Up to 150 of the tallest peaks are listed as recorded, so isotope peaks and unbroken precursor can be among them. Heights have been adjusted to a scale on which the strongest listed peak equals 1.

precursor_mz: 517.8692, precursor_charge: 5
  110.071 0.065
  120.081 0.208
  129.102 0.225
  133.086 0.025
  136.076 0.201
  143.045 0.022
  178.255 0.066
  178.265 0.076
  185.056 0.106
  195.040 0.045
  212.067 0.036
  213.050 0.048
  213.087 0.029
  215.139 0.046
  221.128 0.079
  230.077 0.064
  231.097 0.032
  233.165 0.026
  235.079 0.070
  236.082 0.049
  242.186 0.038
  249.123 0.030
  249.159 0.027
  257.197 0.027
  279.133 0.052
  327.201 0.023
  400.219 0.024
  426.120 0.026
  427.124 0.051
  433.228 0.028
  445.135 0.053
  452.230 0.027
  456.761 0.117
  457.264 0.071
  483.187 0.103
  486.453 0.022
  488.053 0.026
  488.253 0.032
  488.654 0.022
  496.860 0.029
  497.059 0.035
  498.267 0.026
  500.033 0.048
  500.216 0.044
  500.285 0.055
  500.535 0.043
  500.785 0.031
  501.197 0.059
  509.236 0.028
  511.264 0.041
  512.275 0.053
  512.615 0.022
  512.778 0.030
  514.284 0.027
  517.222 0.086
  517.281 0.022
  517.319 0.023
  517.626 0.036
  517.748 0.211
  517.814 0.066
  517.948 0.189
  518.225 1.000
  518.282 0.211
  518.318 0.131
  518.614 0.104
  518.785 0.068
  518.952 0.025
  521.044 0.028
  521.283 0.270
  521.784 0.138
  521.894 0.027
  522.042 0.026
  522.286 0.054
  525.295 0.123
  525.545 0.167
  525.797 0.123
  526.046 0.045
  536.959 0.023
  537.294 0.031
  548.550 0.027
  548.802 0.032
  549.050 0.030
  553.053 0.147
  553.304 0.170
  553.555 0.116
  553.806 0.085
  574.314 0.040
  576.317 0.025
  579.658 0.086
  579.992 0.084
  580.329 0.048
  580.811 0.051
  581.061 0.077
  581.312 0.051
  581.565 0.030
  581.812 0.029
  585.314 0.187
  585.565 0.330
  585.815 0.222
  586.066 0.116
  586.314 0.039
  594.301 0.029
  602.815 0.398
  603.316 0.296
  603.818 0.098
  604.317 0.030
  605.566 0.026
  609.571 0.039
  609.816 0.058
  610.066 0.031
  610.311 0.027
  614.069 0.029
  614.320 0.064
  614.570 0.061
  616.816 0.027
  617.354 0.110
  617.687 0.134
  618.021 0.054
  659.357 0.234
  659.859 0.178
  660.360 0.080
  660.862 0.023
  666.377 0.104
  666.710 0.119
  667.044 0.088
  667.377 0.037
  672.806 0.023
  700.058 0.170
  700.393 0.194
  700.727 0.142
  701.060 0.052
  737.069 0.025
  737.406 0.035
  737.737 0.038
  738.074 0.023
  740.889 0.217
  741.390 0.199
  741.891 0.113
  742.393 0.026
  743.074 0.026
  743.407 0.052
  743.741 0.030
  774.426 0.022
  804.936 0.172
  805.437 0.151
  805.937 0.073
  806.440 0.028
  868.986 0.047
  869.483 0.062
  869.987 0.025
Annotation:
  279.133 y2
  400.219 y6 2+
  456.761 y7 2+
  521.283 y8 2+
  602.815 y9 2+
  659.357 y10 2+
  740.889 y11 2+
  804.936 y12 2+
  536.959 y12 3+
  868.986 y13 2+
  579.658 y13 3+
  617.354 y14 3+
  666.377 y15 3+
  700.058 y16 3+
  743.074 y17 3+
  230.077 b2
  512.275 y8-H2O 2+
  594.301 y9-NH3 2+
  212.067 b2-H2O
  213.050 b2-NH3
  110.071 immonium H
  120.081 immonium F
  136.076 immonium Y
  457.264 y7 2+ 13C
  512.778 y8-H2O 2+ 13C
  521.784 y8 2+ 13C
  522.286 y8 2+ 13C2
  537.294 y12 3+ 13C
  579.992 y13 3+ 13C
  580.329 y13 3+ 13C2
  603.316 y9 2+ 13C
  603.818 y9 2+ 13C2
  604.317 y9 2+ 13C3
  617.687 y14 3+ 13C
  618.021 y14 3+ 13C2
  659.859 y10 2+ 13C
  660.360 y10 2+ 13C2
  660.862 y10 2+ 13C3
  666.710 y15 3+ 13C
  667.044 y15 3+ 13C2
  667.377 y15 3+ 13C3
  700.393 y16 3+ 13C
  700.727 y16 3+ 13C2
  701.060 y16 3+ 13C3
  741.390 y11 2+ 13C
  741.891 y11 2+ 13C2
  742.393 y11 2+ 13C3
  743.407 y17 3+ 13C
  743.741 y17 3+ 13C2
  805.437 y12 2+ 13C
  805.937 y12 2+ 13C2
  806.440 y12 2+ 13C3
  869.483 y13 2+ 13C
  869.987 y13 2+ 13C2
Match: DNEETFLKKYLYEIARRHPY
Est. probability: 0.99
Mods: none
Chemical formula: C119H177N31O34
Monoisotopic mass: 2584.3074 Da
Explained intensity: 44%
Neutral mass: 2584.310 Da
Residues whose order the peaks leave open: D1-N2, A15-H18, P19-Y20

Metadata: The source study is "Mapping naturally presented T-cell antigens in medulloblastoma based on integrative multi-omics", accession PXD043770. The sample was sourced from Homo sapiens. Sample details: material: brain tumor tissue; clinical group: medulloblastoma; extract: HLA class II immunoprecipitation (Tü39 and L243). The samples were not digested with a protease. Acquisition: HCD on Orbitrap Fusion Lumos.